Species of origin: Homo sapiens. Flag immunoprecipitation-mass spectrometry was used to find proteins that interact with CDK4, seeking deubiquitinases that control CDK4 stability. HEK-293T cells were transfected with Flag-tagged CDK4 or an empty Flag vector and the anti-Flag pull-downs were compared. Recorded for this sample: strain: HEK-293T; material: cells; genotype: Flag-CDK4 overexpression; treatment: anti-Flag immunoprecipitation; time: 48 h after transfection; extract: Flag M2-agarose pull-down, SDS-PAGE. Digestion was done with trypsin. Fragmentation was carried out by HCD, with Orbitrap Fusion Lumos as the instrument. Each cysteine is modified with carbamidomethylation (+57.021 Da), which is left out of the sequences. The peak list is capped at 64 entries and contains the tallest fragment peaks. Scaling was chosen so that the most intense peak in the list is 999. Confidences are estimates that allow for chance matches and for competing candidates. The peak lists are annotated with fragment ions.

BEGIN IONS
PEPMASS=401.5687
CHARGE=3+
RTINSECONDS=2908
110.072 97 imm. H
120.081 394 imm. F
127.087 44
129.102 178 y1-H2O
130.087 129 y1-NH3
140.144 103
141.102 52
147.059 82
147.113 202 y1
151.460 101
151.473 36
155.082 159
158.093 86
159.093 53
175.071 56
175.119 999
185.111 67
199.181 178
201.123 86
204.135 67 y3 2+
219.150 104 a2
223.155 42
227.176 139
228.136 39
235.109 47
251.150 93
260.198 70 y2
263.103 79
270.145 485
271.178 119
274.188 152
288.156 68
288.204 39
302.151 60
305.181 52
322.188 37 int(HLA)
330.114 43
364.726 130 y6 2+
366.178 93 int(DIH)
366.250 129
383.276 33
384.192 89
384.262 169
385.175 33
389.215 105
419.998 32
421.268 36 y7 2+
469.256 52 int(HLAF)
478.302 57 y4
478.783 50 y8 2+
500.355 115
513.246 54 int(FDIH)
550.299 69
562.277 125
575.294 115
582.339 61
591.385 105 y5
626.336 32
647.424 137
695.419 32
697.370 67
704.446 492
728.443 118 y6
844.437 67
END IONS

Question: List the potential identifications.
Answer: VFDIHLAFLK
Confidence: 0.99
Alternatives: -